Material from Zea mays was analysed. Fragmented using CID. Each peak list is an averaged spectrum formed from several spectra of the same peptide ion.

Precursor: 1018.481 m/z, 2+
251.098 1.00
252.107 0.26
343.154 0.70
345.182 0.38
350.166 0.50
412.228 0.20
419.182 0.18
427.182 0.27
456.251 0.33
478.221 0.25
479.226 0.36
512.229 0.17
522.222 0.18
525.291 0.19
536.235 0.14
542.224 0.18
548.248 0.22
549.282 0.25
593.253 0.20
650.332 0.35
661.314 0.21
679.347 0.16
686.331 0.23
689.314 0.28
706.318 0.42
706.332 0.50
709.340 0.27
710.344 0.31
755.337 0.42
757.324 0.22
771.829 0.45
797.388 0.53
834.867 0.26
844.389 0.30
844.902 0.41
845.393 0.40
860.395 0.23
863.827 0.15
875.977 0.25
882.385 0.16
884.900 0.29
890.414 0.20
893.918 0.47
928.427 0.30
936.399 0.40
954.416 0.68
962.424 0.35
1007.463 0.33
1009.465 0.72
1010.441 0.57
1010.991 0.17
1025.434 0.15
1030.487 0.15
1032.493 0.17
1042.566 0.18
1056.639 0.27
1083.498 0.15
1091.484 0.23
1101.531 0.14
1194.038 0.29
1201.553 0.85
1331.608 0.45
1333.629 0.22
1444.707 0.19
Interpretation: SYVQDIETATMFTHHQK [99%]
Modified residues: none | Molecular formula: C89H134N24O29S | Bond coverage: 13 of 16 | Residues whose order the peaks leave open: S1-Y2, H15-K17
Marked peaks: b2 at 251.10; y10 at 1201.55; prec-H2O(2+) at 1009.47; int. VQD at 343.15; y6 at 797.39; b3 at 350.17; b6 at 706.33; b8 at 936.40; y5 at 650.33; b9 at 1007.46; y7 at 928.43; y15-NH3(2+) at 884.90; b6-NH3 at 689.31; y14-H2O(2+) at 834.87; b4 at 478.22; y4 at 549.28; b10-NH3 at 1091.48; b5 at 593.25; y3 at 412.23; y9-NH3 at 1083.50